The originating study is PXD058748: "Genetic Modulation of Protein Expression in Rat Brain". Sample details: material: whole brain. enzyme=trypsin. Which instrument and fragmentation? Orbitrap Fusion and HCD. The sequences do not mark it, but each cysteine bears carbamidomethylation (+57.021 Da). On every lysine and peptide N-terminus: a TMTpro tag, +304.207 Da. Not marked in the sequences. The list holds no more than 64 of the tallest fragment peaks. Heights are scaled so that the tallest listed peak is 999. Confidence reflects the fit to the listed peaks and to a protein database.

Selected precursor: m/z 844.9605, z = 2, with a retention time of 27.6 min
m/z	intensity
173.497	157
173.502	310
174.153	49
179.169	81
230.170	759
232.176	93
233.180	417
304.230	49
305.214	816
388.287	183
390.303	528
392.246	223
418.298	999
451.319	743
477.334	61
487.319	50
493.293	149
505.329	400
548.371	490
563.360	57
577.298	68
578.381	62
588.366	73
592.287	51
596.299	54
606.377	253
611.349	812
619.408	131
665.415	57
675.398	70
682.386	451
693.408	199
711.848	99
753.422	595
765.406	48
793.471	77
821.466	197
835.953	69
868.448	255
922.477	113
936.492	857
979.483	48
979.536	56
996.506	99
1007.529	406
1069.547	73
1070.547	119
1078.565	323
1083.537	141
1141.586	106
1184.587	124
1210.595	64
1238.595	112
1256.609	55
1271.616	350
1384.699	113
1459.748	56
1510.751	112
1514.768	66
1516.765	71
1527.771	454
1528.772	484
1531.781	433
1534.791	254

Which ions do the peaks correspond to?
  451.319 y1
  611.349 y2
  682.386 y3
  753.422 y4
  868.448 y5
  996.506 y6
  1083.537 y7
  1184.587 y8
  1271.616 y9
  418.298 b1
  505.329 b2
  606.377 b3
  693.408 b4
  821.466 b5
  936.492 b6
  1007.529 b7
  1078.565 b8
  1238.595 b9
  979.483 y6-NH3
  487.319 b2-H2O
  588.366 b3-H2O
  675.398 b4-H2O
  390.303 a1
  477.334 a2
  578.381 a3
  665.415 a4
  793.471 a5
  979.536 a7
  1210.595 a9
  835.953 p-H2O++
  305.214 intact tag

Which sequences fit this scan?
LSTSQDAACK
Est. probability: 99%

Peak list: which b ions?
b1, b2, b3, b4, b5, b6, b7, b8 and b9.

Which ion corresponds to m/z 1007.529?
At m/z 1007.529 the ion is b7, which denotes the first 7 residues (LSTSQDA), charge 1+.

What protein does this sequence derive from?
Protein phosphatase 6, regulatory subunit 3 (Ppp6r3, A0ABK0LZ23), residues 828 to 837; number of other genes with the same peptide: 1.